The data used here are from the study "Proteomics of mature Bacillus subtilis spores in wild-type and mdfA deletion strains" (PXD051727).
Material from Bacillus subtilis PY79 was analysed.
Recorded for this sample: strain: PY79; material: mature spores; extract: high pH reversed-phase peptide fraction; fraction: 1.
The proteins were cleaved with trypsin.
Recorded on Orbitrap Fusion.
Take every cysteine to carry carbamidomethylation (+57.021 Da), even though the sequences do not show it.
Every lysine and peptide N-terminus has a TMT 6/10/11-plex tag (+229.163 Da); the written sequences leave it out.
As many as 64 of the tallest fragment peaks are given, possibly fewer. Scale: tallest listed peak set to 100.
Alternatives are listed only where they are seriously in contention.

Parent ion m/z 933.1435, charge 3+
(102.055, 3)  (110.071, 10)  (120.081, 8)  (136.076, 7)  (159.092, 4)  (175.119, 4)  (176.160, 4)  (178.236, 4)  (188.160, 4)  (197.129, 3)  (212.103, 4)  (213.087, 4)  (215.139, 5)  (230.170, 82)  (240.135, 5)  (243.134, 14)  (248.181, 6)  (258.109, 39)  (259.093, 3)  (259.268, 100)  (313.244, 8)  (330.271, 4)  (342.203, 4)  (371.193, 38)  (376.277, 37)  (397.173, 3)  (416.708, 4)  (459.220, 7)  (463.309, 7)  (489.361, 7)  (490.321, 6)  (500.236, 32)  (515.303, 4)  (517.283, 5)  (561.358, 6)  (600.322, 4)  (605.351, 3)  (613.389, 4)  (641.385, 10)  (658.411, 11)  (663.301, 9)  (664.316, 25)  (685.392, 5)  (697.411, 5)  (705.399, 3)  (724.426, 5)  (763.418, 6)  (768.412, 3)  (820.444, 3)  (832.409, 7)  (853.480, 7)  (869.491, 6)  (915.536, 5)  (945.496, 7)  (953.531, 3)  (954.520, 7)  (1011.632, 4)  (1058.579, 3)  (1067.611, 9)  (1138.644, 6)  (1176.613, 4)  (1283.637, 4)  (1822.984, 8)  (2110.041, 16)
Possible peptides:
  ESAM(ox)PALLTENGFIDTVSDANK (90%)
Calculated monoisotopic mass: 2796.4257 Da; Share of listed intensity explained: 30%; Cleavages seen: 10 of 21; From protein: Sporulation-specific N-acetylmuramoyl-L-alanine amidase (cwlC, Q06320); Position in protein: 132-153; Order not fixed by the main ion series: E1-S2, P5-A6, T9-V17, S18-D19
Peak identities: {"230.170": "intact tag", "376.277": "y1", "664.316": "b4", "120.081": "immonium F", "832.409": "b6", "945.496": "b7", "763.418": "y5", "561.358": "y3", "490.321": "y2", "517.283": "b3", "600.322": "b4-CH4SO", "1176.613": "y20^2+", "768.412": "b6-CH4SO", "102.055": "immonium E", "1058.579": "b8"}